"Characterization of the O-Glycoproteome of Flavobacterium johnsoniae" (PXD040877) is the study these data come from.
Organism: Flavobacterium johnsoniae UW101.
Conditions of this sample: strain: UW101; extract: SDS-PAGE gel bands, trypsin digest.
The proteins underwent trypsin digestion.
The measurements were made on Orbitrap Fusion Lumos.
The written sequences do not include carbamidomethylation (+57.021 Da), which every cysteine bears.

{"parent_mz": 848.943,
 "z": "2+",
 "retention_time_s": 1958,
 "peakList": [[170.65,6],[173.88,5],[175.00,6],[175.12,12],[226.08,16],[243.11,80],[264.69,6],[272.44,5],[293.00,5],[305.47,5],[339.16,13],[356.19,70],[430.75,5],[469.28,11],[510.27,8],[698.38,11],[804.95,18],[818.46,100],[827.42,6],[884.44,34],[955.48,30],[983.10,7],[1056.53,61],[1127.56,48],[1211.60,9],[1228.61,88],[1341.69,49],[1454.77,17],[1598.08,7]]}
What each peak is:
175.12 y1
698.38 y6
827.42 y7
884.44 y8
955.48 y9
1056.53 y10
1127.56 y11
1228.61 y12
1341.69 y13
1454.77 y14
243.11 b2
356.19 b3
469.28 b4
226.08 b2-NH3
339.16 b3-NH3
Sequence: NQLLTATAGEAIMAHR
Posterior probability: 99%
Runners-up: none
Modified residues: none
Chemical formula: C71H121N23O23S
Share of listed intensity explained: 74%
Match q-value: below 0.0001
From protein: Large ribosomal subunit assembly factor BipA (bipA, A5FA32)
Residues: 450-465
Protein's organism: Flavobacterium johnsoniae
Precursor neutral mass: 1695.871 Da
Order taken from the database: N1-Q2, A11-H15